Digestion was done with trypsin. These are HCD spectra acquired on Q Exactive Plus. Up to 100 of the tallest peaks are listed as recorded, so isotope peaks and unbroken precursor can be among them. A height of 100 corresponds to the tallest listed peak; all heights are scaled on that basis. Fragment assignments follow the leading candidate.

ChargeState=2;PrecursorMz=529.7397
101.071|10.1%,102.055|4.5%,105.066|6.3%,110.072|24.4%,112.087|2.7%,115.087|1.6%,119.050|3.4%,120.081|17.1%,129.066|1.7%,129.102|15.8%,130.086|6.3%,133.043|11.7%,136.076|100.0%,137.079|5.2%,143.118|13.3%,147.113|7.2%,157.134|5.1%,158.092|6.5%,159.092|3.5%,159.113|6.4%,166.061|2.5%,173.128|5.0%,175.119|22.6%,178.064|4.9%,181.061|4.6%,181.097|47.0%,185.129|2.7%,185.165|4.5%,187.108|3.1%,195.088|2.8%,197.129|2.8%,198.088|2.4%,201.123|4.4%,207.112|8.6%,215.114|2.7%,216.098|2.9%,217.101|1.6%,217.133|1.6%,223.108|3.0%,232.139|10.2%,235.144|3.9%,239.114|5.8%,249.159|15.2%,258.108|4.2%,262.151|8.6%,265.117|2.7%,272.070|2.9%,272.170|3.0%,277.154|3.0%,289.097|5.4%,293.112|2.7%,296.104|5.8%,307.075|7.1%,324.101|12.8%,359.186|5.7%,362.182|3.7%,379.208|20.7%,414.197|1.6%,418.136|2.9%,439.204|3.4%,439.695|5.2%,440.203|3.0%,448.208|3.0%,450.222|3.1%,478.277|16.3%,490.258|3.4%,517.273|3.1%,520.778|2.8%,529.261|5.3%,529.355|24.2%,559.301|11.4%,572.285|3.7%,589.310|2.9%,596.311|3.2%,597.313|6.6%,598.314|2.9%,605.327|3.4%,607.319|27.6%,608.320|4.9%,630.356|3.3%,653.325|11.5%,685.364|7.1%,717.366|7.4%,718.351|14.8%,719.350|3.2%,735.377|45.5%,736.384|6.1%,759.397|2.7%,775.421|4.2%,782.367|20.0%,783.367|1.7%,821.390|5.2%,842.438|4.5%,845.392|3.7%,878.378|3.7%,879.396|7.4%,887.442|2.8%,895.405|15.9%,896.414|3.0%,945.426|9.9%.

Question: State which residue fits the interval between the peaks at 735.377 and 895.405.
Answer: A difference of 160.028 is observed; it matches cysteine (C) with carbamidomethylation, residue mass 160.031.

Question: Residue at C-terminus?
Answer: Arginine [R].

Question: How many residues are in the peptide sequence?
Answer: Residues: 8.

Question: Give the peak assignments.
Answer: 175.119 y1+ +R | 232.139 y2+ +G | 379.208 y3+ +F | 478.277 y4+ +V | 607.319 y5+ +E | 735.377 y6+ +Q | 895.405 y7+ +C[Carbamidomethyl] | 448.208 y7++ | 324.101 b2+ +YC[Carbamidomethyl] | 158.092 y1-NH3+ | 215.114 y2-NH3+ | 362.182 y3-NH3+ | 589.310 y5-H2O+ | 717.366 y6-H2O+ | 718.351 y6-NH3+ | 359.186 y6-H2O++ | 878.378 y7-NH3+ | 439.204 y7-H2O++ | 439.695 y7-NH3++ | 296.104 a2+ | 258.108 QE internal | 289.097 C[Carbamidomethyl]Q internal | 418.136 C[Carbamidomethyl]QE internal | 101.071 imm Q | 102.055 imm E | 112.087 imm R-NH3 | 120.081 imm F | 133.043 imm C(cam) | 136.076 imm Y | 137.079 imm Y isotope | 608.320 y5+ isotope | 719.350 y6-NH3+ isotope | 736.384 y6+ isotope | 896.414 y7+ isotope

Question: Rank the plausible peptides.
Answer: YC[Carbamidomethyl]QEVFGR
Probability: 99%

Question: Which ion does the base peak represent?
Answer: The identity of the m/z 136.076 peak is imm Y: the immonium ion of tyrosine.

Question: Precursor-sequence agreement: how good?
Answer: With a calculated m/z of 529.7398, the error comes to -0.3 ppm.

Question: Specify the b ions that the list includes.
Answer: b2.

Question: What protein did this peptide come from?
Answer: Nesprin-1 (SYNE1, Q8NF91), residues 8195 to 8202; the same sequence is also encoded elsewhere (other genes: 1).